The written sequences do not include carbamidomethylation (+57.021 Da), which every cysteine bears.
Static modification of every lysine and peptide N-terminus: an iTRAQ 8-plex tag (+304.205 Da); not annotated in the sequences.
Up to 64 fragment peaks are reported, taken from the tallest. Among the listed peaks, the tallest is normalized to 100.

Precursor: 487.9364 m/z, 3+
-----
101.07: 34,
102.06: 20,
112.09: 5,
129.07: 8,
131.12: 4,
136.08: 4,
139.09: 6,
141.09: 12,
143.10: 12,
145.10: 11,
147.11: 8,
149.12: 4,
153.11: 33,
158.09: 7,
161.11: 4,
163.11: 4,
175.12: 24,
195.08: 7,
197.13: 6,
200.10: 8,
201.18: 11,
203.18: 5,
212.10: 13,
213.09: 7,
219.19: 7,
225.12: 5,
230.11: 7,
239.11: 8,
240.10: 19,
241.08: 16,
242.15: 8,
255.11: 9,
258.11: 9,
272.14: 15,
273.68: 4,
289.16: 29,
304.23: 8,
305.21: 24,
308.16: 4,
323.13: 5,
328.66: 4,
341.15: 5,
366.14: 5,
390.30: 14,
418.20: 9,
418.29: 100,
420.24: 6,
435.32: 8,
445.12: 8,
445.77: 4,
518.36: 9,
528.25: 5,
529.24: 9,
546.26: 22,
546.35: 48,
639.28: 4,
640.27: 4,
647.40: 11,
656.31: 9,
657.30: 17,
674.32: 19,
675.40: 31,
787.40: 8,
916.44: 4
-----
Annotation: {"418.29": "b1", "546.35": "b2", "101.07": "imm(Q)", "675.40": "b3", "289.16": "y2", "175.12": "y1", "305.21": "cleaved tag", "546.26": "y4", "102.06": "imm(E)", "674.32": "y5", "240.10": "int(QE-18)", "657.30": "y5-17", "272.14": "y2-17", "390.30": "a1", "647.40": "a3", "418.20": "y3", "518.36": "a2", "258.11": "int(QE)", "656.31": "y5-18", "529.24": "y4-17", "242.15": "int(LQ)", "787.40": "y6", "230.11": "int(QE-28)", "158.09": "y1-17", "112.09": "imm(R-17)", "528.25": "y4-18", "916.44": "y7", "328.66": "y5-18^2+"}
Possible sequences:
1. LQELQQENR: 99%
Mods: only the fixed ones | Formula: C54[13C]7H104N19[15N]O21 | Calculated monoisotopic mass: 1460.7890 Da | Explained intensity: 65% | Cleavages seen: 8 of 8 | Order not fixed by the main ion series: none

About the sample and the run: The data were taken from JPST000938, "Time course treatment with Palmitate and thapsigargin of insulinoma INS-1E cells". Sample: Rattus rattus. The sample: material: INS-1E insulinoma cells; strain: INS-1E. Digestion protease: trypsin. Instrument: LTQ Orbitrap Velos (fragmentation by HCD).